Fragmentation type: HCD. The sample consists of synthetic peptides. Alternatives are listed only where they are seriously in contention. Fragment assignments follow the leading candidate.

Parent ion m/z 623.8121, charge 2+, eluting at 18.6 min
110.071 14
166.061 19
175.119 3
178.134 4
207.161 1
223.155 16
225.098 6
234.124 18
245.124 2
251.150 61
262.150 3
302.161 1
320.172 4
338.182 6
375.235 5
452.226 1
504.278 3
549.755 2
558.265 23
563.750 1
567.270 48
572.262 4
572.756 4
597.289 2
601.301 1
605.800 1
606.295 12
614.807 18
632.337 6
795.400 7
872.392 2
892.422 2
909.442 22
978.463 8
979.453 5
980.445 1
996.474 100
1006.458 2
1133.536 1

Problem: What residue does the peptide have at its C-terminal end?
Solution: R, arginine.

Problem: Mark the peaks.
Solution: imm H (110.07), y(1) (175.12), a(2) (223.16), internal-HS (225.10), y(2)-NH3 (245.12), b(2) (251.15), y(2) (262.15), b(3)-H2O (320.17), b(3) (338.18), y(3) (375.24), b(4) (452.23), y(4) (504.28), y(9)-H2O++ (558.27), y(9)++ (567.27), parent-H2O++ (614.81), y(5) (632.34), y(6) (795.40), b(7) (872.39), y(7)-NH3 (892.42), y(7) (909.44), y(8)-H2O (978.46), y(8)-NH3 (979.45), y(8) (996.47), y(9) (1133.54)

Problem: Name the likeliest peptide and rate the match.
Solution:
* LHSNYQEISR [0.99]

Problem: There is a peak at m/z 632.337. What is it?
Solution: The peak at m/z 632.337 is y(5): the last 5 residues (QEISR), charge 1+.